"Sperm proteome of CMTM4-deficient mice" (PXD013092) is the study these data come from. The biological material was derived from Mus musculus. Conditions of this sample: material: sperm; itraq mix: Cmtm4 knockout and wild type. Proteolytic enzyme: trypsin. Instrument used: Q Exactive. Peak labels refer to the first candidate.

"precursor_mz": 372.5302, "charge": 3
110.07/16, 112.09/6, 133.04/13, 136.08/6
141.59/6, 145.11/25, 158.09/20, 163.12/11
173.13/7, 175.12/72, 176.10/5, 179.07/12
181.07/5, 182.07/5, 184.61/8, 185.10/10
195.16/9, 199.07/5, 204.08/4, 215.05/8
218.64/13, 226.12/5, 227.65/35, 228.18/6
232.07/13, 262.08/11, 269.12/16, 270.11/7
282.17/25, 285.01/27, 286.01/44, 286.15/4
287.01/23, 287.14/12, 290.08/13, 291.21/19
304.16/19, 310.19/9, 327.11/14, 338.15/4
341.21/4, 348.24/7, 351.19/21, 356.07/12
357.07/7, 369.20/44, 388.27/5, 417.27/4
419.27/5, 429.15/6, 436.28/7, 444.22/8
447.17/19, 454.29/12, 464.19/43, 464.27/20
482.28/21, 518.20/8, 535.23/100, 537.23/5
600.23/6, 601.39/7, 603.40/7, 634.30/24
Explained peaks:
* 110.07 = Imm-H
* 112.09 = Imm-R-NH3
* 133.04 = Imm-C(cam)
* 141.59 = b(1) 2+
* 145.11 = intact tag
* 158.09 = y(1)-NH3
* 175.12 = y(1)
* 176.10 = b(2)-H2O 2+
* 185.10 = b(2) 2+
* 204.08 = internal AC(+57.02)-CO
* 232.07 = internal AC(+57.02)
* 262.08 = internal C(+57.02)E-CO
* 282.17 = b(1)
* 286.15 = y(2)-H2O
* 287.14 = y(2)-NH3
* 290.08 = internal C(+57.02)E
* 304.16 = y(2)
* 341.21 = a(2)
* 351.19 = b(2)-H2O
* 369.20 = b(2)
* 447.17 = y(3)-NH3
* 454.29 = a(3)
* 464.19 = y(3)
* 464.27 = b(3)-H2O
* 482.28 = b(3)
* 518.20 = y(4)-NH3
* 535.23 = y(4)
* 634.30 = y(5)
Ranking:
1. (+144.10)-HSLVAC(+57.02)ER (prob. 0.99)
Elemental formula: C43[13C]3H78N15[15N]O14S | Calculated monoisotopic mass: 1114.5675 Da | Precursor error: +1.1 ppm | Matched intensity: 61%